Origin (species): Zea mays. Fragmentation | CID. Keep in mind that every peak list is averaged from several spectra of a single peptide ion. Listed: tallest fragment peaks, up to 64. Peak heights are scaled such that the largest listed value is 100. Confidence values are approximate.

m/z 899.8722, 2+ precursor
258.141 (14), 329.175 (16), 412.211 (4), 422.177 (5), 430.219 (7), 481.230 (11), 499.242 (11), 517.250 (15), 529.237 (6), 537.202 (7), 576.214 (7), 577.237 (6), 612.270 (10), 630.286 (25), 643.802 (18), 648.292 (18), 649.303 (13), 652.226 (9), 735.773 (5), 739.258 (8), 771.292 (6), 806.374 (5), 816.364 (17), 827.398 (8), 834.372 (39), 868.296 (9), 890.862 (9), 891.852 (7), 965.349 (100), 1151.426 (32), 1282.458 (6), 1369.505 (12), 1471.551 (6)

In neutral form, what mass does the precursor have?
It is 1797.730 Da, since (m/z − 1.00728) × 2 gives that value.

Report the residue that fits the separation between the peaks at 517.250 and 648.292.
The interval measures 131.042 and matches methionine (M), residue mass 131.040.

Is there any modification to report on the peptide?
Yes, the peptide bears carbamidomethylation on C14.

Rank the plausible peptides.
SAVATSMWPESDDC(+57.02)SR (near certain, 99%)

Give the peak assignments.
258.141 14 b3
329.175 16 b4
412.211 4 b5-H2O
422.177 5 y3
430.219 7 b5
481.230 11 unknown
499.242 11 b6-H2O
517.250 15 b6
529.237 6 unknown
537.202 7 y4
576.214 7 y9++
577.237 6 unknown
612.270 10 unknown
630.286 25 b7-H2O
643.802 18 unknown
648.292 18 b7
649.303 13 b7 isotope
652.226 9 y5
735.773 5 y12++
739.258 8 y6
771.292 6 y13++
806.374 5 a8
816.364 17 b8-H2O
827.398 8 unknown
834.372 39 b8
868.296 9 y7
890.862 9 precursor-H2O++
891.852 7 unknown
965.349 100 y8
1151.426 32 y9
1282.458 6 y10
1369.505 12 y11
1471.551 6 unknown

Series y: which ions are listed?
y3, y4, y5, y6, y7, y8, y9, y10, y11, y12 and y13.

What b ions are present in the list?
b3, b4, b5, b6, b7 and b8.

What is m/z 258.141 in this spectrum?
m/z 258.141 is labelled b3, which refers to the first 3 residues (SAV), charge 1+.

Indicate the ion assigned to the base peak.
You are looking at y8 at m/z 965.349, which corresponds to the last 8 residues (PESDDCSR), charge 1+.